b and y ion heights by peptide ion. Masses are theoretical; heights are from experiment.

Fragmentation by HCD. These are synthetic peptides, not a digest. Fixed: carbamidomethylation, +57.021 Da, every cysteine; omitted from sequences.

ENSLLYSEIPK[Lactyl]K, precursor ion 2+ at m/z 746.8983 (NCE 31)
147.113, int 1532 "y1"
244.093, int 814 "b2"
331.125, int 1348 "b3"
347.229, int 1031 "y2"
444.209, int 729 "b4"
444.282, int 10000 "y3"
525.297, int 129 "y8++"
557.293, int 276 "b5"
557.366, int 1092 "y4"
625.356, int 39 "y10++"
686.408, int 587 "y5"
720.356, int 158 "b6"
773.440, int 1398 "y6"
936.504, int 2000 "y7"
1049.515, int 81 "b9"
1049.588, int 1987 "y8"
1162.672, int 76 "y9"
1249.704, int 199 "y10"

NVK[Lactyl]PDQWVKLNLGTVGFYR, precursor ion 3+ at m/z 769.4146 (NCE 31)
175.119, int 10000 "y1"
214.119, int 2803 "b2"
338.182, int 695 "y2"
542.272, int 3647 "y4"
584.311, int 596 "b9++"
641.341, int 3174 "y5"
742.388, int 1340 "y6"
754.373, int 2261 "b6"
776.935, int 1448 "y13++"
799.410, int 4966 "y7"
833.452, int 273 "b14++"
912.494, int 6201 "y8"
940.452, int 367 "b7"
1026.537, int 2908 "y9"
1139.621, int 988 "y10"
1167.616, int 2034 "b9"

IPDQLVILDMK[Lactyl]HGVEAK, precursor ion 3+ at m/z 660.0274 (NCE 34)
147.113, int 3721 "y1"
211.144, int 2595 "b2"
218.150, int 7988 "y2"
320.674, int 1832 "y6++"
326.171, int 1504 "b3"
347.193, int 1624 "y3"
420.732, int 369 "y7++"
446.261, int 774 "y4"
454.230, int 10000 "b4"
486.253, int 2939 "y8++"
503.282, int 6484 "y5"
543.766, int 1738 "y9++"
567.314, int 1162 "b5"
600.308, int 2472 "y10++"
640.341, int 9365 "y6"
656.850, int 5396 "y11++"
666.382, int 5693 "b6"
706.384, int 3115 "y12++"
762.926, int 2181 "y13++"
779.466, int 1801 "b7"
816.445, int 370 "b14++"
826.956, int 1185 "y14++"
840.457, int 3672 "y7"
884.469, int 1841 "y15++"
932.995, int 828 "y16++"
971.498, int 3718 "y8"
1007.577, int 781 "b9"
1086.525, int 8179 "y9"
1199.609, int 8857 "y10"
1312.693, int 6895 "y11"
1411.761, int 3584 "y12"
1524.845, int 587 "y13"

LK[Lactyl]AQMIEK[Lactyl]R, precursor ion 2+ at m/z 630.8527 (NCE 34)
175.119, int 1382 "y1"
314.207, int 2411 "b2"
375.235, int 1128 "y2"
385.245, int 823 "b3"
504.278, int 793 "y3"
513.303, int 150 "b4"
574.311, int 148 "y8++"
617.362, int 1024 "y4"
644.344, int 104 "b5"
748.402, int 2313 "y5"
876.461, int 2505 "y6"
947.498, int 10000 "y7"
1147.614, int 735 "y8"

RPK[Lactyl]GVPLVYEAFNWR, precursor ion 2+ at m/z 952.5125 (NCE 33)
175.119, int 9580 "y1"
254.161, int 749 "b2"
361.198, int 2556 "y2"
454.277, int 2598 "b3"
475.241, int 1042 "y3"
541.821, int 2322 "b9++"
606.343, int 1603 "b10++"
610.367, int 3372 "b5"
622.310, int 858 "y4"
641.861, int 770 "b11++"
693.347, int 9062 "y5"
707.420, int 843 "b6"
715.396, int 633 "b12++"
820.504, int 2393 "b7"
822.389, int 591 "y6"
865.457, int 735 "b14++"
874.462, int 1433 "y14++"
919.572, int 7686 "b8"
985.453, int 1476 "y7"
1082.636, int 2910 "b9"
1084.521, int 1171 "y8"
1211.678, int 6772 "b10"
1282.715, int 2993 "b11"
1294.658, int 10000 "y10"
1429.784, int 2629 "b12"
1450.748, int 2935 "y12"
1543.827, int 3357 "b13"
1650.864, int 1385 "y13"
1729.906, int 1392 "b14"
1747.917, int 5439 "y14"

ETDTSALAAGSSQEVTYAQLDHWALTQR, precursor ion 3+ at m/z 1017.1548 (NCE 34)
175.119, int 3931 "y1"
231.098, int 586 "b2"
303.178, int 1456 "y2"
346.124, int 922 "b3"
404.225, int 3665 "y3"
447.172, int 737 "b4"
517.309, int 2798 "y4"
570.301, int 381 "y9++"
588.346, int 4502 "y5"
605.241, int 2126 "b6"
634.331, int 333 "y10++"
669.849, int 787 "y11++"
718.325, int 695 "b7"
774.426, int 3848 "y6"
789.362, int 650 "b8"
801.905, int 2035 "y13++"
851.439, int 1637 "y14++"
911.485, int 10000 "y7"
915.960, int 976 "y15++"
1023.506, int 1731 "y17++"
1026.512, int 4731 "y8"
1067.022, int 1307 "y18++"
1095.532, int 3398 "y19++"
1131.051, int 4976 "y20++"
1139.596, int 4167 "y9"
1166.569, int 4626 "y21++"
1223.111, int 1887 "y22++"
1258.630, int 920 "y23++"
1267.654, int 5278 "y10"
1338.691, int 7422 "y11"
1501.755, int 5249 "y12"
1602.802, int 7109 "y13"
1701.871, int 2159 "y14"
1830.913, int 1389 "y15"

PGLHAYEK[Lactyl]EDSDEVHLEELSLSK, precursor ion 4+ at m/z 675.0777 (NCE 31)
147.113, int 6665 "y1"
234.145, int 6855 "y2"
238.634, int 188 "b5++"
268.166, int 1654 "b3"
320.166, int 1815 "b6++"
347.229, int 2522 "y3"
384.687, int 1665 "b7++"
405.224, int 2487 "b4"
434.261, int 1359 "y4"
476.262, int 10000 "b5"
484.745, int 5640 "b8++"
528.290, int 4292 "y9++"
534.262, int 211 "y14+++"
547.345, int 1919 "y5"
549.267, int 1271 "b9++"
577.276, int 792 "y15+++"
577.824, int 646 "y10++"
593.932, int 520 "b15+++"
606.780, int 1152 "b10++"
639.325, int 2869 "b6"
642.346, int 511 "y11++"
643.981, int 518 "y16+++"
650.296, int 96 "b11++"
674.641, int 414 "b17+++"
699.859, int 2106 "y12++"
743.375, int 667 "y13++"
768.367, int 4133 "b7"
800.889, int 3872 "y14++"
805.430, int 6787 "y7"
821.865, int 273 "b14++"
865.410, int 3032 "y15++"
867.417, int 2803 "y22+++"
890.395, int 399 "b15++"
918.514, int 1844 "y8"
965.468, int 605 "y16++"
968.484, int 1270 "b8"
1011.458, int 504 "b17++"
1055.573, int 2761 "y9"
1111.521, int 347 "y18++"
1154.642, int 946 "y10"
1543.655, int 126 "b13"

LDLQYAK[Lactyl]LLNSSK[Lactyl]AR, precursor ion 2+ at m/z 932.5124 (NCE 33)
175.119, int 4602 "y1"
229.118, int 3809 "b2"
246.156, int 939 "y2"
342.202, int 2115 "b3"
446.272, int 911 "y3"
470.261, int 1145 "b4"
533.304, int 1320 "y4"
620.336, int 2634 "y5"
633.324, int 1011 "b5"
704.361, int 768 "b6"
734.379, int 7500 "y6"
847.463, int 8628 "y7"
904.477, int 524 "b7"
960.547, int 8989 "y8"
1160.663, int 8008 "y9"
1231.700, int 10000 "y10"
1394.764, int 7266 "y11"
1522.822, int 1362 "y12"

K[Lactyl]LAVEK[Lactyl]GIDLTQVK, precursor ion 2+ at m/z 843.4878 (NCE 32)
147.113, int 1282 "y1"
246.181, int 743 "y2"
314.207, int 6343 "b2"
374.240, int 718 "y3"
385.245, int 10000 "b3"
475.287, int 2216 "y4"
484.313, int 2236 "b4"
537.314, int 40 "y9++"
588.372, int 2363 "y5"
606.348, int 15 "b10++"
613.356, int 667 "b5"
656.872, int 126 "b11++"
703.398, int 2366 "y6"
720.901, int 91 "b12++"
743.430, int 638 "y13++"
813.472, int 461 "b6"
816.483, int 746 "y7"
870.493, int 280 "b7"
873.504, int 4626 "y8"
983.577, int 122 "b8"
1073.620, int 1960 "y9"
1098.604, int 164 "b9"
1202.663, int 4026 "y10"
1211.688, int 114 "b10"
1301.731, int 2184 "y11"
1372.768, int 4189 "y12"
1485.852, int 434 "y13"
1539.863, int 56 "b13"

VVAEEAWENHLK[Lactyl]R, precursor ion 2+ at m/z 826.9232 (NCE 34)
175.119, int 10000 "y1"
199.144, int 2194 "b2"
270.181, int 1669 "b3"
375.235, int 1569 "y2"
625.378, int 1414 "y4"
777.389, int 1826 "y12++"
868.464, int 2314 "y6"
1054.543, int 2715 "y7"
1125.580, int 2113 "y8"
1254.623, int 2839 "y9"
1278.611, int 2527 "b11"
1454.702, int 2791 "y11"

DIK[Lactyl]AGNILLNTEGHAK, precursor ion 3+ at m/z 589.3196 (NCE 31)
147.113, int 2421 "y1"
218.150, int 2087 "y2"
229.118, int 2544 "b2"
271.140, int 1005 "y5++"
321.664, int 255 "y6++"
355.209, int 1605 "y3"
378.685, int 224 "y7++"
412.230, int 2263 "y4"
429.234, int 4189 "b3"
435.227, int 526 "y8++"
500.271, int 1505 "b4"
541.273, int 2810 "y5"
548.311, int 707 "y10++"
613.343, int 255 "b11++"
633.844, int 219 "y12++"
642.321, int 3853 "y6"
671.336, int 2563 "b6"
756.363, int 8740 "y7"
769.420, int 1054 "y14++"
774.904, int 448 "b14++"
784.420, int 3787 "b7"
810.423, int 144 "b15++"
869.448, int 10000 "y8"
897.504, int 336 "b8"
982.532, int 3909 "y9"
1095.616, int 1056 "y10"
1209.659, int 270 "y11"
1266.680, int 857 "y12"
1337.717, int 311 "y13"